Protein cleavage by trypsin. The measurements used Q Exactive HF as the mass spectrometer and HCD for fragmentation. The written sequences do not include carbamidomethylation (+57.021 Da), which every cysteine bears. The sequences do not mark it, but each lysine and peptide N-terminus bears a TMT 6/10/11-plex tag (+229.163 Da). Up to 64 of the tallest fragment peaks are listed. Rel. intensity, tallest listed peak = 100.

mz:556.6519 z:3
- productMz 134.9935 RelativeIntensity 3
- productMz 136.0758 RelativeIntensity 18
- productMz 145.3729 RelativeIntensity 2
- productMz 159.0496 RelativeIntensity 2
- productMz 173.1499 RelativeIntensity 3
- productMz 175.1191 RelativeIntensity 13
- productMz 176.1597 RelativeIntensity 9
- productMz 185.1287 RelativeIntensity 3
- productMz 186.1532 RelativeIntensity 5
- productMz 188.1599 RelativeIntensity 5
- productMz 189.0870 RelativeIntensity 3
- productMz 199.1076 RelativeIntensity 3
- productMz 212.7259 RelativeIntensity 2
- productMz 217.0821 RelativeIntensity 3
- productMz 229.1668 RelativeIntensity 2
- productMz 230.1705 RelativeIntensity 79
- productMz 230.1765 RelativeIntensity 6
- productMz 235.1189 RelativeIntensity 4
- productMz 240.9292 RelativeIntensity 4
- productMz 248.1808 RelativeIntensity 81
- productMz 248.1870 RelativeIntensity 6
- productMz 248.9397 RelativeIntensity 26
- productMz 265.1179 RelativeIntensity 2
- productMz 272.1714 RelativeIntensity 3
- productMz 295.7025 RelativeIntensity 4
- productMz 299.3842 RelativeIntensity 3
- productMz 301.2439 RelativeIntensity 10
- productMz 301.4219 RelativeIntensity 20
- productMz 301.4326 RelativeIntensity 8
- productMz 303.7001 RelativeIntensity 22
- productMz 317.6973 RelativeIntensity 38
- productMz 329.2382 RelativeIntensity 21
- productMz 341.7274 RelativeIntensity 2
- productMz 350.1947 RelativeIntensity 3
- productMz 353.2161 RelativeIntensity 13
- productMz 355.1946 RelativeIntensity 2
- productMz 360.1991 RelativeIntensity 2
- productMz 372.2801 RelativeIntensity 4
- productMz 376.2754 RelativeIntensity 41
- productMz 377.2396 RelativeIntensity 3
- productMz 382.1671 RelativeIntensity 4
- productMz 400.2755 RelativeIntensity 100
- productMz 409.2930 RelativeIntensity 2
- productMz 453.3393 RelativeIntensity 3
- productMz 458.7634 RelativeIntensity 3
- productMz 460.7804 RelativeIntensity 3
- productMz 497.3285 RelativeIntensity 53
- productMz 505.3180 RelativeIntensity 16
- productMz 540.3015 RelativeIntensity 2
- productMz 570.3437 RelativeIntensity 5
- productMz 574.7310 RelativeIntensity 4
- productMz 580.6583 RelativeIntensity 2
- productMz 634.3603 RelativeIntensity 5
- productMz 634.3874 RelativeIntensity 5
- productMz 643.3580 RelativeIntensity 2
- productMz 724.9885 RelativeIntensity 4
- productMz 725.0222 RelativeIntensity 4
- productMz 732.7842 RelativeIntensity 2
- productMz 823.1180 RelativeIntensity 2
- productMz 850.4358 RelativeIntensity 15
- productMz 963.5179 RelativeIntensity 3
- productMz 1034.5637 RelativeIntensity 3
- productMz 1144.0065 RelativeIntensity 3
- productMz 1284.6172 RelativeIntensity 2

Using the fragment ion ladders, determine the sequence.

The precursor at m/z 556.6519 with charge 3+ has a neutral mass of 1666.934 Da.

The y-ion series, read from the C-terminus, with a start of 19.018 (water plus a proton):
y1 376.2754: +357.2576 = K(+229.16)
y2 505.3180: +129.0426 = E
y3 634.3603: +129.0423 = E
y5 850.4358: +216.0755 = a gap consistent with D + T, or E + S
y6 963.5179: +113.0821 = L/I
Interval from the last y ion to the full peptide (MH+): 704.42 = a stretch that the mass alone does not identify

Beginning at a proton (1.007), read the b ions from the N-terminus:
b1 329.2382: +328.2309 = V with the terminal +229.16
b2 400.2755: +71.0373 = A
b3 497.3285: +97.0530 = P
b4 634.3874: +137.0589 = H

Between the cleavages of b 634.3874 and y 963.5179, by the precursor mass: 71.04 = A

Partial sequence: VAPHAL<gap 216.0755>EEK. L = Leu or Ile.

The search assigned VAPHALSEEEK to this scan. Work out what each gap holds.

SE weighs 216.075, for the gap of 216.0755.
Total: 1666.930 Da calculated, 1666.934 Da from the precursor.

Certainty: very high, 99%
Annotated peaks: b2 400.2755, tag ion 230.1705, b3 497.3285, y1 376.2754, b4 2+ 317.6973, b1 329.2382, y2 505.3180, y5 850.4358, b5 2+ 353.2161, a1 301.2439, y3 634.3603, b4 634.3874, a2 372.2801, internal PH 235.1189, internal SE 217.0821, y6 963.5179, internal SE-CO 189.0870, internal AL 185.1287